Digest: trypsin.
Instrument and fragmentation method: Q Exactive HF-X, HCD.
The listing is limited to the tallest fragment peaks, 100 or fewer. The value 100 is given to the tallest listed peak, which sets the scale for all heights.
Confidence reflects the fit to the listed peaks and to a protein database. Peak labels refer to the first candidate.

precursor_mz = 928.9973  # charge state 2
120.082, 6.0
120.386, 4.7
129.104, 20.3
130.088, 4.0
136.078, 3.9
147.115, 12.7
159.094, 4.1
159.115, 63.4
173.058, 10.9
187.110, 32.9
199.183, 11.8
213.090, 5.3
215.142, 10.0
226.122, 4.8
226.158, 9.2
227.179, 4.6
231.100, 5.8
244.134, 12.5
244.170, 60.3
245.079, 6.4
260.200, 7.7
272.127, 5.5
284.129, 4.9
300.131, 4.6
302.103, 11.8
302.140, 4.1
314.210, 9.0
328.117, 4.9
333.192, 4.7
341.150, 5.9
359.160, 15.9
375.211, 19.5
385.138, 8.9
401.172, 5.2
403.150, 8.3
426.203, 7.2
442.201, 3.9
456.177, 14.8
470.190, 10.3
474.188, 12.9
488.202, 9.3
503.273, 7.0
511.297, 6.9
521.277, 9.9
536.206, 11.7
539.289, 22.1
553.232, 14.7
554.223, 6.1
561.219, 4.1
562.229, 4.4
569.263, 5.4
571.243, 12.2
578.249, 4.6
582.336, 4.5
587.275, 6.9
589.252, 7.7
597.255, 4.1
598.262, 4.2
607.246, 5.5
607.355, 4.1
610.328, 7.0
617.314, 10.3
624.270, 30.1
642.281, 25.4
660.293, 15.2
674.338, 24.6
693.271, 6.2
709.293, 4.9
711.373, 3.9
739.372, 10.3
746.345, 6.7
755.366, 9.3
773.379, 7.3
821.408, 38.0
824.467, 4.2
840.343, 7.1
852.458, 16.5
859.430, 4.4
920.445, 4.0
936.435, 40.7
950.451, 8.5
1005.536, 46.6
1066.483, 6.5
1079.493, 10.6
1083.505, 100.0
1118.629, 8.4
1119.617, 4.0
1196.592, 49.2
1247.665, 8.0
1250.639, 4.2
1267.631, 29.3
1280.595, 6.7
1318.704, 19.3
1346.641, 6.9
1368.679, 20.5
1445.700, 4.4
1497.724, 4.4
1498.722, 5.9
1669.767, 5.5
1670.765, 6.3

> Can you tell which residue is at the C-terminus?
That is lysine (K).

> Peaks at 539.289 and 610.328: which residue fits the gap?
gap=71.039; residue=alanine (A); residue mass=71.037

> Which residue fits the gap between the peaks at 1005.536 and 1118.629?
The step is 113.093; leucine or isoleucine (L/I) has residue mass 113.084 and matches it.

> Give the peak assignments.
1005.536 = y(9); 539.289 = b(5); 129.104 = y(1)-18; 1318.704 = y(12); 852.458 = b(8); 147.115 = y(1); 617.314 = b(12)-17(2+); 739.372 = b(7); 521.277 = b(5)-18; 1118.629 = y(10); 1247.665 = y(11); 260.200 = y(2); 426.203 = b(4); 610.328 = b(6); 503.273 = y(9)(2+); 511.297 = a(5); 120.082 = F immonium; 582.336 = a(6); 824.467 = a(8); 1250.639 = b(12); 607.355 = y(5); 130.088 = y(1)-17; 711.373 = a(7)

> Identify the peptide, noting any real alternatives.
1. (pyro)-QADKIAEIPTAEFAEIK, confident, 99%
Probably mixed in: SVGDETAIFDFGNQMPK/2 at m/z 928.44, with 187.110 = b(2); 244.134 = b(3); 244.170 = y(2); 359.160 = b(4); 375.211 = y(3); 488.202 = b(5); 589.252 = b(6); 660.293 = b(7); 674.338 = y(6); 773.379 = b(8); 821.408 = y(7); 920.445 = b(9); 936.435 = y(8); 1083.505 = y(9); 1196.592 = y(10); 1267.631 = y(11); 1368.679 = y(12); 1497.724 = y(13); 1669.767 = y(15)